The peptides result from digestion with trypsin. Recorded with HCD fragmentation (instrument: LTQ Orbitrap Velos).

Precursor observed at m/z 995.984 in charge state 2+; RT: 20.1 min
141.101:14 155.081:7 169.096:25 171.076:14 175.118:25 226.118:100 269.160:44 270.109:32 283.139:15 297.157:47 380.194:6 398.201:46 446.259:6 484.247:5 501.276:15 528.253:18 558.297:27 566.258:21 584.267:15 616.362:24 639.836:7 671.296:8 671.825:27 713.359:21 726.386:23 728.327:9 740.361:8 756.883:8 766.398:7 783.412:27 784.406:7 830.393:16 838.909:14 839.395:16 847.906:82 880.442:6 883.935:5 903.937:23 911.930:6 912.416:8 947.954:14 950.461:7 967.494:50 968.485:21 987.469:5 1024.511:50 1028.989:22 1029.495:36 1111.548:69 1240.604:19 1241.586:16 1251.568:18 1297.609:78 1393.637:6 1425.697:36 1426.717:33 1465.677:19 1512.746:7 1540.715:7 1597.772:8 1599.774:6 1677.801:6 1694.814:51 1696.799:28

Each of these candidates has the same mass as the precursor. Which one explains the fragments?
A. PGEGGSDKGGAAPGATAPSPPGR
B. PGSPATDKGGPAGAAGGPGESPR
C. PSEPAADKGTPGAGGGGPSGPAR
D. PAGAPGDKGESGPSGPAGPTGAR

D - PAGAPGDKGESGPSGPAGPTGAR. Match counts for b and y ions: 3 for A, 2 for B, 3 for C and 22 for D.

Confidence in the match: 99%
Fragment assignments:
* 141.101 = a2+
* 155.081 = int PG
* 169.096 = b2+
* 175.118 = y1+
* 226.118 = b3+
* 269.160 = a4+
* 270.109 = int PGD
* 283.139 = int GAPG
* 297.157 = b4+
* 398.201 = int PGDK
* 484.247 = y11++
* 501.276 = y5+
* 558.297 = y6+
* 566.258 = b7+
* 584.267 = int PGDKGE
* 713.359 = y16++
* 726.386 = y8+
* 766.398 = y9-NH3+
* 783.412 = y9+
* 838.909 = y19-H2O++
* 839.395 = y19-NH3++
* 847.906 = y19++
* 911.930 = y21++
* 950.461 = y11-NH3+
* 967.494 = y11+
* 987.469 = precursor-NH3++
* 1024.511 = y12+
* 1111.548 = y13+
* 1240.604 = y14+
* 1297.609 = y15+
* 1425.697 = y16+
* 1540.715 = y17+
* 1597.772 = y18+
* 1677.801 = y19-NH3+
* 1694.814 = y19+